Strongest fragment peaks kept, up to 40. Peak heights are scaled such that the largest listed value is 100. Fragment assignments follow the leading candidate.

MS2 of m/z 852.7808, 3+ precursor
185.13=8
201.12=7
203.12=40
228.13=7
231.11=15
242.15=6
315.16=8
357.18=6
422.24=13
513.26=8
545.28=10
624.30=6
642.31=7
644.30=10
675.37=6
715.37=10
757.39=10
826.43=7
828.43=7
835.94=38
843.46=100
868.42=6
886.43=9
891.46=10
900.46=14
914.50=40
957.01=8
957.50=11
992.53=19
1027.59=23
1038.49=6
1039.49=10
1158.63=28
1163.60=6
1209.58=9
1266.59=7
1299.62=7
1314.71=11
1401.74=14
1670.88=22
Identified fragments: {"675.37": "y6+", "843.46": "y8+ +PA", "422.24": "y8++", "914.50": "y9+ +A", "1027.59": "y10+ +L", "1158.63": "y11+ +M", "1314.71": "y13+ +GV", "1401.74": "y14+ +S", "1670.88": "y17+ +PTA", "835.94": "y17++", "900.46": "y18++ +E", "957.01": "y19++ +I", "992.53": "y20++ +A", "1163.60": "y24++", "231.11": "b2+ +MV", "644.30": "b7+", "757.39": "b8+ +I", "886.43": "b9+ +E", "1299.62": "b14+", "826.43": "y8-NH3+", "891.46": "y18-H2O++", "868.42": "b9-H2O+", "203.12": "a2+", "185.13": "int. IA", "242.15": "int. GIA", "315.16": "int. ASGV", "357.18": "int. DGIA", "513.26": "int. PTASGV"}
Best hit: MVGDGIAIEPTASGVMLAPASGRVEK [secure]
Modifications: none | Monoisotopic mass: 2555.3087 Da | Precursor error: +4.6 ppm | Explained intensity: 84% | Cleavages seen: 13 of 25 | Measured neutral mass: 2555.321 Da

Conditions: Digestion enzyme: trypsin. The peptide ions were fragmented by HCD; the mass spectrometer was Q Exactive Plus.